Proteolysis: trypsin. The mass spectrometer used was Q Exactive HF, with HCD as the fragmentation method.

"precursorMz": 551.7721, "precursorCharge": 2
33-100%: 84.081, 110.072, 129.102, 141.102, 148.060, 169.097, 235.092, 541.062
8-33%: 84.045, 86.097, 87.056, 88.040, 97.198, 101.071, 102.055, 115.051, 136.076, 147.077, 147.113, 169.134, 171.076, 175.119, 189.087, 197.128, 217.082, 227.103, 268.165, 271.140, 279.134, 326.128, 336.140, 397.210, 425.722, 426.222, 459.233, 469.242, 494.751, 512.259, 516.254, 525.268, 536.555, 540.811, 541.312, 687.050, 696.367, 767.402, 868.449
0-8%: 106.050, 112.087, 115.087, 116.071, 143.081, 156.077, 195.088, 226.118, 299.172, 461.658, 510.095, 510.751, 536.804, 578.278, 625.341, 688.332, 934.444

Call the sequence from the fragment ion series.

The precursor, m/z 551.7721 with charge state 2+, has neutral mass 1101.530 Da.

The y ions, taken from the C-terminus, build up from water plus a proton (19.018):
y1 148.060: +129.042 = E
y2 235.092: +87.032 = S
y3 336.140: +101.048 = T
y? 578.278: +242.138 = maybe E + L/I, or K + N; order not shown
y? 934.444: +356.166 = maybe C(+125.05) + K; order not shown
The gap from the last y ion to the whole peptide (MH+) is 168.09, which corresponds to maybe A + P; order not shown

b series, read from the N-terminus, starting from a proton (1.007):
b2 169.097: +168.090 = maybe A + P; order not shown
b3 268.165: +99.068 = V
b4 397.210: +129.045 = E
b5 525.268: +128.058 = Q
b? 767.402: +242.134 = maybe E + L/I, or K + N; order not shown
b? 868.449: +101.047 = T
MH+ minus water minus the last b ion: 216.08 = maybe D + T, or E + S; order not shown

The steps fix [gap 168.090]VEQ[gap 242.134]TSE, where a mass stands for residues that they leave open.

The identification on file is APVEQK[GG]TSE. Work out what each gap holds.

AP weighs 168.090, for the gap of 168.090.
K[GG] weighs 242.138, for the gap of 242.134.
Peptide mass: 1101.530 Da (calculated).

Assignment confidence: 0.99
Peak assignments:
84.045  immonium E-18
101.071  immonium Q
102.055  immonium E
141.102  a2
148.060  y1
169.097  b2
217.082  y2-18
235.092  y2
268.165  b3
336.140  y3
397.210  b4
425.722  b7-18^2
426.222  b7-18^2 isotope
469.242  b8-18^2
516.254  y8^2
525.268  b5
578.278  y4
688.332  y5-18
696.367  int PVEQK[GG]
767.402  b6
868.449  b7
934.444  y7